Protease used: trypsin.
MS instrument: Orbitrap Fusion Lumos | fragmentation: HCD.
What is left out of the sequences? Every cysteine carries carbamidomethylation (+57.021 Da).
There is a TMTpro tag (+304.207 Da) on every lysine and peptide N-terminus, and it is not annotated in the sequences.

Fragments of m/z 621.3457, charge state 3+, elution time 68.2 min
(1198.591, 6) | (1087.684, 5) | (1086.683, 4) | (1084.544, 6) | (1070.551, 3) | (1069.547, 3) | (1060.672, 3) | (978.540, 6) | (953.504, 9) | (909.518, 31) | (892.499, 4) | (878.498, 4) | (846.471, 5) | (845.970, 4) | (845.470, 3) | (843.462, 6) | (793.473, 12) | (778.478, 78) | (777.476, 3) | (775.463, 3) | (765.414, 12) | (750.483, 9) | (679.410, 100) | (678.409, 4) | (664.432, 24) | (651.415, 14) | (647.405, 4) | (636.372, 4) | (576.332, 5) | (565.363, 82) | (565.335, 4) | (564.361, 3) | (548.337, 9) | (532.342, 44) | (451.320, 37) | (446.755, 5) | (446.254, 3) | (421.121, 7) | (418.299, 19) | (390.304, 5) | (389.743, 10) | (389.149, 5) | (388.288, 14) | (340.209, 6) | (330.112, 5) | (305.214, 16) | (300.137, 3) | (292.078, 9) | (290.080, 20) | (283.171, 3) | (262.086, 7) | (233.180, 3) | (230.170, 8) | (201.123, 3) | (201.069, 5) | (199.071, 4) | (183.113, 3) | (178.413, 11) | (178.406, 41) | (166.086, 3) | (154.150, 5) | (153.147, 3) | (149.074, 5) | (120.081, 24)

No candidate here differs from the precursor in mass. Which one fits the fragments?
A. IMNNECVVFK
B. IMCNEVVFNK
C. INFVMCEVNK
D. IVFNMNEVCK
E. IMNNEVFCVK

C

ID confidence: very high, 99%
Assigned peaks: immonium F = 120.081, internal-CE-CO = 262.086, internal-CE = 290.080, internal-MC = 292.078, cleaved tag = 305.214, internal-CEV = 389.149, a(1)+ = 390.304, b(1)+ = 418.299, internal-MCE = 421.121, y(1)+ = 451.320, b(2)+ = 532.342, y(2)-NH3+ = 548.337, y(2)+ = 565.363, y(3)-NH3+ = 647.405, a(3)+ = 651.415, y(3)+ = 664.432, b(3)+ = 679.410, a(4)+ = 750.483, y(4)-H2O+ = 775.463, b(4)+ = 778.478, y(4)+ = 793.473, b(5)-NH3+ = 892.499, b(5)+ = 909.518, y(5)+ = 953.504, b(6)+ = 1069.547, b(6)+ isotope = 1070.551, y(6)+ = 1084.544, b(7)+ = 1198.591